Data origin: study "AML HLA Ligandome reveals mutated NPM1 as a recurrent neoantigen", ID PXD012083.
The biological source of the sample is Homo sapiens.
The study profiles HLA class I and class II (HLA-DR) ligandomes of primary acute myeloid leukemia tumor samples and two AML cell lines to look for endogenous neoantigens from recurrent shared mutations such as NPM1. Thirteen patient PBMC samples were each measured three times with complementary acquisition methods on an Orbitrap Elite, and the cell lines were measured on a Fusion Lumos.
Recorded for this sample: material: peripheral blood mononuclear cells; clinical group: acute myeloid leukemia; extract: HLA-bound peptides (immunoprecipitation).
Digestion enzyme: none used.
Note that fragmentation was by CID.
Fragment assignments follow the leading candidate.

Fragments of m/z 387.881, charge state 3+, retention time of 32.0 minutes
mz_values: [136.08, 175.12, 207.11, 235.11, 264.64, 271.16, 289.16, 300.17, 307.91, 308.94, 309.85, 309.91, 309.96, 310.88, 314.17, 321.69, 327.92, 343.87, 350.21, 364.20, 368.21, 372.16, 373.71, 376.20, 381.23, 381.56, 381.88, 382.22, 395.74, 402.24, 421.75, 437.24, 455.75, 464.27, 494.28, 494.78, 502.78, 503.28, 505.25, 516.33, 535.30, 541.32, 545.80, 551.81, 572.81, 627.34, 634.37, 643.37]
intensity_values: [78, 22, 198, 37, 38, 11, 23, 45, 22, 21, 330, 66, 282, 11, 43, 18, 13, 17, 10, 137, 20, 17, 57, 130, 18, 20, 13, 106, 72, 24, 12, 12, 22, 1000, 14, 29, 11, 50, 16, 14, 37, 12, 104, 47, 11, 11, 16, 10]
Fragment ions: 136.08 immonium Y, 175.12 y1, 207.11 a2, 235.11 b2, 264.64 b4²⁺, 289.16 y2, 309.85 y7³⁺, 314.17 b5²⁺, 364.20 y8³⁺, 372.16 b3, 381.88 parent-H2O³⁺, 395.74 y6²⁺, 437.24 b7²⁺, 455.75 y7-NH3²⁺, 464.27 y7²⁺, 535.30 y4, 545.80 y8²⁺, 627.34 b5, 634.37 y5
Assignment: AYHRVFVNR 0.99
Mods: none | Chemical formula: C53H80N18O12 | Explained intensity: 66% | From protein: Cytosolic purine 5'-nucleotidase (NT5C2, P49902) | Position in protein: 31-39 | Species: Homo sapiens | Neutral mass: 1160.621 Da | Residues whose order the peaks leave open: F6-V7